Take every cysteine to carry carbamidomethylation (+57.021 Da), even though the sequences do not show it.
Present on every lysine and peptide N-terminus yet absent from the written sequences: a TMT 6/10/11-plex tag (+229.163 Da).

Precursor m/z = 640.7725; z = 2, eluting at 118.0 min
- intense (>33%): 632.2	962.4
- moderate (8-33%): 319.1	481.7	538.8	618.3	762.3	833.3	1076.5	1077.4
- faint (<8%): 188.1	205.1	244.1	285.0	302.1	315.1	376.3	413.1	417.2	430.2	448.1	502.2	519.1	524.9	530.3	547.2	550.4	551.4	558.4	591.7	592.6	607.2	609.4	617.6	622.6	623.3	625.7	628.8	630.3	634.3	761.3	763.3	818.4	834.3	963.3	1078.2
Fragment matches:
y1 205.1
y2 319.1
y3 448.1
y4 519.1
b3 634.3
b4 762.3
b5 833.3
b6 962.4
b7 1076.5
y2-17 302.1
p-18(2+) 632.2
b4 iso1 763.3
b5 iso1 834.3
b6 iso1 963.3
b7 iso1 1077.4
Possible identities:
* DCEQAENW | secure
Modifications: only the fixed ones | Formula: C50[13C]4H78N13[15N]O20S | Error: -2.9 ppm | Share of listed intensity explained: 74% | Neutral mass: 1279.530 Da | Specificity: one end was not made by the enzyme | Residues the ladder does not order: D1-E3

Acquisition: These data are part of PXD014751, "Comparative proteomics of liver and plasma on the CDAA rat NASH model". The analysed material came from Rattus norvegicus. Sample details: strain: Han Wistar (RjHan:WI); time: 12 weeks on diet; diet: CDAA and CSAA animals mixed in one TMT plex. Enzymatic digestion was performed using trypsin. Precursors were fragmented using CID; instrument: Orbitrap Fusion Lumos. The fragment scans are low resolution (about ±0.5 m/z).